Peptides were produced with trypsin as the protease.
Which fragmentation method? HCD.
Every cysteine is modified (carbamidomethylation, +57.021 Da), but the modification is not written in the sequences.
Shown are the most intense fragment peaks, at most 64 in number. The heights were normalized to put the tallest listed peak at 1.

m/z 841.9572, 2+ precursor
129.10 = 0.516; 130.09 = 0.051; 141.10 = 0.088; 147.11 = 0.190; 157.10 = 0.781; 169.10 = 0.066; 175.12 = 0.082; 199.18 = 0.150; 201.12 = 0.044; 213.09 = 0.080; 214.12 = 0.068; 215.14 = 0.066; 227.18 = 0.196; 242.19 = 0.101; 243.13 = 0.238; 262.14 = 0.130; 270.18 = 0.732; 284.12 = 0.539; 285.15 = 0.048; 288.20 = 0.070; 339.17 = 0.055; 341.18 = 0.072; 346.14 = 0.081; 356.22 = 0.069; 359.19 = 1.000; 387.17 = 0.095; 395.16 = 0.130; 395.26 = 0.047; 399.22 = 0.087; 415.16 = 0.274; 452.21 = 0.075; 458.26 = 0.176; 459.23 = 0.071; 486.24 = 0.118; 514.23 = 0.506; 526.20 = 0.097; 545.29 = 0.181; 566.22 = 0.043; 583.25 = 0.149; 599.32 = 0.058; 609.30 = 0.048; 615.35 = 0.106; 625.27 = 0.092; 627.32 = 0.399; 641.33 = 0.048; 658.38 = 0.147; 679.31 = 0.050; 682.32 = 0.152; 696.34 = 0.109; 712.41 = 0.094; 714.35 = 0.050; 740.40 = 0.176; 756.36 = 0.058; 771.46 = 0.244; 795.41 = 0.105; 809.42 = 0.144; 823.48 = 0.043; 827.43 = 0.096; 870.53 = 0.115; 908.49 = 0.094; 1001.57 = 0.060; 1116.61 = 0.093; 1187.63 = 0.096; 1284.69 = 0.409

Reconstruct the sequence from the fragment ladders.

The precursor at m/z 841.9572 with charge 2+ has a neutral mass of 1681.900 Da.

y ladder from the C-terminus, baseline water + proton = 19.018:
y1 147.11: +128.09 = K
y2 262.14: +115.03 = D
y3 359.19: +97.05 = P
y4 458.26: +99.07 = V
y5 545.29: +87.03 = S
y6 658.38: +113.09 = L/I
y7 771.46: +113.08 = L/I
y8 870.53: +99.07 = V
y9 1001.57: +131.04 = M
y10 1116.61: +115.04 = D
y12 1284.69: +168.08 = a gap that fits A + P (order open)
Taking the last y ion from MH+ leaves 398.22 = a stretch that the mass alone does not identify

b series, reading in from the N-terminus, initial value a proton (1.007):
b? 157.10: +156.09 = a gap that fits R, or G + V (order open)
b? 270.18: +113.08 = L/I
b? 399.22: +129.04 = E

Putting the steps together: {156.09}LE{168.08}DMVLLSVPDK. This is not a full sequence. L = Leu or Ile.

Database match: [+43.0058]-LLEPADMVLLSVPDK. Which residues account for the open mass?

Gap 156.09 -> [+43.0058]-L (156.090)
Gap 168.08 -> PA (168.090)
Its calculated mass is 1681.896 Da, and the precursor gives 1681.900.

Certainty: near certain, 99%
Peak annotations:
m/z 147.11: y1
m/z 262.14: y2
m/z 359.19: y3
m/z 458.26: y4
m/z 545.29: y5
m/z 658.38: y6
m/z 771.46: y7
m/z 870.53: y8
m/z 1001.57: y9
m/z 1116.61: y10
m/z 1187.63: y11
m/z 1284.69: y12
m/z 157.10: b1
m/z 270.18: b2
m/z 399.22: b3
m/z 130.09: y1-NH3
m/z 341.18: y3-H2O
m/z 129.10: a1
m/z 242.19: a2
m/z 141.10: internal PA-CO
m/z 169.10: internal PA
m/z 199.18: internal LL-CO
m/z 201.12: internal LS
m/z 213.09: internal PD
m/z 215.14: internal LE-CO
m/z 227.18: internal LL
m/z 243.13: internal LE
m/z 284.12: internal PAD
m/z 346.14: internal DMV
m/z 415.16: internal PADM
m/z 459.23: internal DMVL
m/z 514.23: internal PADMV
m/z 627.32: internal PADMVL